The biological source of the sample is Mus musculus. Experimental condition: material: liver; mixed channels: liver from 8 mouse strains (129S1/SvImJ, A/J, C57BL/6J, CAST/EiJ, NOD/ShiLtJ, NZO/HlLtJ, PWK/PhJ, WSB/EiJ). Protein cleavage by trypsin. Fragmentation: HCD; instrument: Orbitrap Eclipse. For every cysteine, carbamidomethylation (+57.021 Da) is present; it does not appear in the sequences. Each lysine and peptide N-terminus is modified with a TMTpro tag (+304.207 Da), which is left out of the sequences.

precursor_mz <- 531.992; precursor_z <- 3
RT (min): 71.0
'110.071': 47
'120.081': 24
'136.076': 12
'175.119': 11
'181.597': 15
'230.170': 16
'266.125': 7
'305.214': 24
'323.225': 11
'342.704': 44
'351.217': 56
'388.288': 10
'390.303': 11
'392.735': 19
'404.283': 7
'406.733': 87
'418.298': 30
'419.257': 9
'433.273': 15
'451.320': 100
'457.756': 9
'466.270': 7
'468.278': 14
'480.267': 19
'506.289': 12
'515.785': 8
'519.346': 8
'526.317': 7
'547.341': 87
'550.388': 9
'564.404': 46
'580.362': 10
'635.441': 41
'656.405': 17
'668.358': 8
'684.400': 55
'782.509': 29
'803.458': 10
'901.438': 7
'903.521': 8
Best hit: LEHQFALK [almost certain, 99%]
Molecular formula: C62[13C]14H122N14[15N]4O18 | Calculated monoisotopic mass: 1592.9536 Da | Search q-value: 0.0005 | Measured neutral mass: 1592.954 Da
Fragment assignments: {"451.320": "y1", "564.404": "y2", "635.441": "y3", "782.509": "y4", "418.298": "b1", "547.341": "b2", "684.400": "b3", "342.704": "b3^2", "406.733": "b4^2", "480.267": "b5^2", "515.785": "b6^2", "390.303": "a1", "519.346": "a2", "656.405": "a3", "526.317": "precursor-NH3^3", "266.125": "internal-HQ", "110.071": "H immonium", "120.081": "F immonium", "305.214": "tag ion"}